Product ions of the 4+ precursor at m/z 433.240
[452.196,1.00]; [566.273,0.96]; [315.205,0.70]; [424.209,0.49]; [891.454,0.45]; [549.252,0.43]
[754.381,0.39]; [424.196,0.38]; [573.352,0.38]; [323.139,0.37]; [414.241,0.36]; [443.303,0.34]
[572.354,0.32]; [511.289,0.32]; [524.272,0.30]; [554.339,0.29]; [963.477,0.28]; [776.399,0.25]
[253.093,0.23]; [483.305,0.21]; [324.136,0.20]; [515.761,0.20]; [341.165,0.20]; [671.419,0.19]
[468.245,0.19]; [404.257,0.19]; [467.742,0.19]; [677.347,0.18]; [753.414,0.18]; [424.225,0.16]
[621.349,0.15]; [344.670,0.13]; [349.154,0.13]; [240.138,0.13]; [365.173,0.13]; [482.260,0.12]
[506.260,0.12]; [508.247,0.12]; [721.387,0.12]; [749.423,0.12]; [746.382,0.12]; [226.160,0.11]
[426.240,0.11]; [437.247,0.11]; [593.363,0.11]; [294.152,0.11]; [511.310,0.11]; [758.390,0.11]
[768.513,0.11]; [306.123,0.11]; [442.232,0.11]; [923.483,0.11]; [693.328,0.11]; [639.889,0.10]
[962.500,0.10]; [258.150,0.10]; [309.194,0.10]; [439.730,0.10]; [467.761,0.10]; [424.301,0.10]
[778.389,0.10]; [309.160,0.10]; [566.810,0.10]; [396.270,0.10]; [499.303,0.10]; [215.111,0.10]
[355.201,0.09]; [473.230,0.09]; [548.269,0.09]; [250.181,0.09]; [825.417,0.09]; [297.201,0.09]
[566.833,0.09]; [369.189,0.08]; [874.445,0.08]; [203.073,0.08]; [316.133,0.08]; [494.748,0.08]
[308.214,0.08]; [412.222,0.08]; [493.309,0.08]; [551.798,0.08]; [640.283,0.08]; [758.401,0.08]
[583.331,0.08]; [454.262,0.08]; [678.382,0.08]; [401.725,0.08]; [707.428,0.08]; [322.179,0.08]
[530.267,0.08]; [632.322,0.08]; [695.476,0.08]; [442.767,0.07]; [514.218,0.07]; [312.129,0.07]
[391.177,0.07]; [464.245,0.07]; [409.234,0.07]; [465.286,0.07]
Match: HDAQPKVDAPVEKPAK (very strong)
Formula: C76H124N22O24
Backbone bonds with an ion: 12 of 15
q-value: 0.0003
Observed mass: 1728.931 Da
Order not shown by the fragments: H1-D2, P14-K16
Peak assignments:
315.205 y3
443.303 y4
572.354 y5
671.419 y6
639.889 y12++
253.093 b2
324.136 b3
452.196 b4
549.252 b5
677.347 b6
776.399 b7
891.454 b8
962.500 b9
530.267 b10++
554.339 y5-H2O
306.123 b3-H2O
758.390 b7-H2O
473.230 b9-NH3++
355.201 int EKP
414.241 int KVDA
426.240 int EKPA

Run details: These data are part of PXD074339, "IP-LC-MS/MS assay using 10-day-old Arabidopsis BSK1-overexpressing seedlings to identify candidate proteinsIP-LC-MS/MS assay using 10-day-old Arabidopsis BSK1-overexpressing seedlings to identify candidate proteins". The sample under study is from Arabidopsis thaliana. The study seeks proteins that interact with the kinase BSK1 in Arabidopsis. Protein cleavage by trypsin. Instrument: timsTOF Pro, CID.